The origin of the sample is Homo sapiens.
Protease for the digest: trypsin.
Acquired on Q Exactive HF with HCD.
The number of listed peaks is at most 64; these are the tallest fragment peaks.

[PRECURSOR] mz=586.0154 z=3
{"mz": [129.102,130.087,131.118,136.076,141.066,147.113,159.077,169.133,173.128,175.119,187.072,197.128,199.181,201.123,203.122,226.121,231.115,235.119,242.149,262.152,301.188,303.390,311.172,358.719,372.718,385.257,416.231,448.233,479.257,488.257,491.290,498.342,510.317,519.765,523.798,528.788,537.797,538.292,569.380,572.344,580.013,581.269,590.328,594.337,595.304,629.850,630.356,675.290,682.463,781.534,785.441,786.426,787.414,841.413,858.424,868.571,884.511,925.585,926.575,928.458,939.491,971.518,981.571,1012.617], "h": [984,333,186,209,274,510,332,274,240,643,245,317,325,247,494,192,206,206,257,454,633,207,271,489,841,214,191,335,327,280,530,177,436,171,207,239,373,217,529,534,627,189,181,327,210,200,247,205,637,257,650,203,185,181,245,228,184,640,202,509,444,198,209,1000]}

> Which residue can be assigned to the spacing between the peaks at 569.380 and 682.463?
The difference is 113.083, which corresponds to leucine or isoleucine (L/I), residue mass 113.084.

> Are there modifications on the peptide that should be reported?
None.

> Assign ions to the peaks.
[(175.119, "y1"), (385.257, "y3"), (498.342, "y4"), (569.380, "y5"), (682.463, "y6"), (781.534, "y7"), (868.571, "y8"), (925.585, "y9"), (1012.617, "y10"), (510.317, "b4"), (372.718, "b6^2"), (416.231, "b7^2"), (488.257, "b9^2"), (537.797, "b10^2"), (594.337, "b11^2"), (629.850, "b12^2"), (479.257, "b9-H2O^2"), (528.788, "b10-H2O^2"), (580.013, "precursor-H2O^3"), (630.356, "b12^2 isotope")]

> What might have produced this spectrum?
RKPQPHSGSVLALPLR, high, 99%

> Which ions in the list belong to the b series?
b4, b6, b7, b9, b10, b11 and b12.

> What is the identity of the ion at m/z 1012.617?
Ion y10 is the peak at m/z 1012.617: the last 10 residues (SGSVLALPLR), charge 1+.

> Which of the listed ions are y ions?
y1, y3, y4, y5, y6, y7, y8, y9 and y10.

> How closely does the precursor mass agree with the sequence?
The calculated m/z equals 586.0162; accordingly, the error equals -1.4 ppm.